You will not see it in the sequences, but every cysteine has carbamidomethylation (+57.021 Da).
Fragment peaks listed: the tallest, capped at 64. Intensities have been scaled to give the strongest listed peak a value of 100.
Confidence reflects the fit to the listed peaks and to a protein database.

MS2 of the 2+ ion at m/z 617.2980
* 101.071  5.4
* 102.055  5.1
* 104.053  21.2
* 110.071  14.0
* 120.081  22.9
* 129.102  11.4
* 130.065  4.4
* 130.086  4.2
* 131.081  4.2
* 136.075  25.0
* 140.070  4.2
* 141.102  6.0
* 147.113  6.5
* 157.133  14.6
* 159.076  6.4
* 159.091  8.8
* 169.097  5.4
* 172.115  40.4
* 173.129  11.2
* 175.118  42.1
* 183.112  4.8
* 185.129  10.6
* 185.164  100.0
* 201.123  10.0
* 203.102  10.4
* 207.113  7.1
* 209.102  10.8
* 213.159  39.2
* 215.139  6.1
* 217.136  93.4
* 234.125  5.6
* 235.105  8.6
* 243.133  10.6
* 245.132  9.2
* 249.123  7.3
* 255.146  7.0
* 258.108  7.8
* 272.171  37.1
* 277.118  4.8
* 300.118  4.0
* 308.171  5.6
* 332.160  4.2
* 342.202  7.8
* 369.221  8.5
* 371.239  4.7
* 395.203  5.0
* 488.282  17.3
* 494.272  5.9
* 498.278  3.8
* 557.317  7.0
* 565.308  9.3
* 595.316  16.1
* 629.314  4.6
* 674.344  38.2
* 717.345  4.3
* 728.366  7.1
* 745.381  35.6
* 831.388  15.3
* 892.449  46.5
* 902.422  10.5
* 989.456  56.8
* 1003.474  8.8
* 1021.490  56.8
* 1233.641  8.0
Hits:
* MISANCWVPR, probability 99%
Modified residues: only the fixed ones | Formula: C53H84N16O14S2 | Calculated mass: 1232.5794 Da | Precursor mass error: +1.6 ppm | Matched intensity: 31% | Bonds covered: 8 of 9 | Protein: rRNA-processing protein (DASC09_052620, A0AAV5QTN2) | Residues: 1-10 | Observed mass: 1232.581 Da | Order not fixed by the main ion series: M1-I2
Matched peaks: 104.05 -> imm M, 159.09 -> imm W, 175.12 -> y1, 217.14 -> a2, 245.13 -> b2, 255.15 -> y2-NH3, 272.17 -> y2, 332.16 -> b3, 371.24 -> y3, 557.32 -> y4, 717.35 -> y5, 831.39 -> y6, 902.42 -> y7, 989.46 -> y8

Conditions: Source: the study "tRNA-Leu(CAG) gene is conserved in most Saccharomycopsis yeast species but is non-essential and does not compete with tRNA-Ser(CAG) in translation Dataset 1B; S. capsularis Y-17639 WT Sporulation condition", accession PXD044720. The origin of the sample is Saccharomycopsis capsularis. Experimental condition: strain: Y-17639; genotype: wild type; material: cells; medium: YM agar; time: 24 days; condition: sporulation. Proteolysis was carried out with trypsin. The data come from Q Exactive. Peaks come from MaxQuant's processed lists, in which most multiply charged fragments are given as 1+.